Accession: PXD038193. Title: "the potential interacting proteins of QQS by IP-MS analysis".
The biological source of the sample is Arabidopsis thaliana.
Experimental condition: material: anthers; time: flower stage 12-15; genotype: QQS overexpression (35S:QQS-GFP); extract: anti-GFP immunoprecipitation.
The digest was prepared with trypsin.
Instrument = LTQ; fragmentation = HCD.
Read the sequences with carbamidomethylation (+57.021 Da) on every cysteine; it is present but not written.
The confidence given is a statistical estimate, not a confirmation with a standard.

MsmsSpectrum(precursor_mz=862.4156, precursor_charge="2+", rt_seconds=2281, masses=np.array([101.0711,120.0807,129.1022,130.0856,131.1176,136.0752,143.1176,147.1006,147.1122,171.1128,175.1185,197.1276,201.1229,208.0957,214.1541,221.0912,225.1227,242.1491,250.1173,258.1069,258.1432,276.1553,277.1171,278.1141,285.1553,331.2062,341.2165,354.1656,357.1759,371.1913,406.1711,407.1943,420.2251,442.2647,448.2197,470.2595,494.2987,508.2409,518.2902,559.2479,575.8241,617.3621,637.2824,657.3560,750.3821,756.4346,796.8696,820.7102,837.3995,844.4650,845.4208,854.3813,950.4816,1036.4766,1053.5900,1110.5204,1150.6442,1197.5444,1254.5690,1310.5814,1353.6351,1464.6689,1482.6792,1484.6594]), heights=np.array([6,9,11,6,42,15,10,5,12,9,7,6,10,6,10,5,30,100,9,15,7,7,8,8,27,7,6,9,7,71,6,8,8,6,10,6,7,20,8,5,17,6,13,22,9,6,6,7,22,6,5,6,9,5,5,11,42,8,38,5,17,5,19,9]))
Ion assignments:
y1: 147.1122
y2: 276.1553
y3: 407.1943
y4: 508.2409
y5: 637.2824
y7: 837.3995
y8: 950.4816
y9: 1110.5204
y10: 1197.5444
y11: 1254.5690
y12: 1353.6351
y13: 1482.6792
b2: 242.1491
b3: 371.1913
b4: 470.2595
y1-H2O: 129.1022
y1-NH3: 130.0856
y2-H2O: 258.1432
y13-H2O: 1464.6689
y14-H2O^2: 796.8696
b2-NH3: 225.1227
b3-NH3: 354.1656
a2: 214.1541
a4: 442.2647
int LS: 201.1229
int QE: 258.1069
int QEV: 357.1759
imm. Q: 101.0711
Hits: {"LQEVGSCLSLETMEK": "almost certain"}
Mods: only the fixed ones
Molecular formula: C71H122N18O27S2
Monoisotopic mass: 1722.8168 Da
Explained intensity: 57%
Cleavages seen: 12 of 14